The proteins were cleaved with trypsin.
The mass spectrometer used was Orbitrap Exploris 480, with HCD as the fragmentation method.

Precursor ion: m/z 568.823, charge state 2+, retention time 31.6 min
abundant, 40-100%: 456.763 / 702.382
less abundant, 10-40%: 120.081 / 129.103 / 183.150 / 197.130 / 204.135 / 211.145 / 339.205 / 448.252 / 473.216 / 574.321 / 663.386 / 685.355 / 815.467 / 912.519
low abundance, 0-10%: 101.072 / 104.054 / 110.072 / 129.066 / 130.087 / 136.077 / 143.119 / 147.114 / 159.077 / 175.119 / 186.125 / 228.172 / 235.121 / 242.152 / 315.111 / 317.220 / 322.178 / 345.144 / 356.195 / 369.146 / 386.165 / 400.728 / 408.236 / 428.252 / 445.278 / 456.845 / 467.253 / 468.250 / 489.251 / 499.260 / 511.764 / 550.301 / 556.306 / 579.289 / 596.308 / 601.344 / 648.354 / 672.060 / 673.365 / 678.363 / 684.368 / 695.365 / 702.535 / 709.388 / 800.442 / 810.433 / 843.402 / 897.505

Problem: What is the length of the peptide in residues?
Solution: The peptide has 10 residues.

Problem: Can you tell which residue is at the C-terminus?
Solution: The residue is lysine (K).

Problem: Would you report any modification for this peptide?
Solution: Yes. To report: cyclisation to pyroglutamate on the N-terminus.

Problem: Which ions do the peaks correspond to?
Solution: 101.072 [immonium Q] | 129.103 [y1-H2O+] | 130.087 [y1-NH3+] | 147.114 [y1+] | 183.150 [internal-IP-CO] | 186.125 [y2-H2O+] | 197.130 [a2+] | 204.135 [y2+] | 211.145 [internal-IP] | 242.152 [internal-LQ] | 317.220 [y3+] | 322.178 [b3+] | 339.205 [internal-PLQ] | 408.236 [y7++] | 428.252 [y4-NH3+] | 445.278 [y4+] | 448.252 [y8-NH3++] | 456.763 [y8++] | 468.250 [internal-PLQE] | 556.306 [y5-H2O+] | 574.321 [y5+] | 596.308 [internal-PLQEQ] | 684.368 [y6-H2O+] | 685.355 [y6-NH3+] | 702.382 [y6+] | 709.388 [internal-PLQEQL] | 815.467 [y7+] | 912.519 [y8+]

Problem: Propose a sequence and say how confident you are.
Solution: [Gln->pyro-Glu]-QIPLQEQLGK
ID confidence: 99%

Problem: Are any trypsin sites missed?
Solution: Missed cleavages: none.

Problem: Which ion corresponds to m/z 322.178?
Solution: m/z 322.178 is due to b3+, that is, the first 3 residues (QIP), charge 1+.

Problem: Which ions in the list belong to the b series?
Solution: b3.

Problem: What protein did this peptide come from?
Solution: Fumarate reductase iron-sulfur subunit (frdB, A0A4P6HL12, Solidesulfovibrio carbinolicus), residues 220 to 229.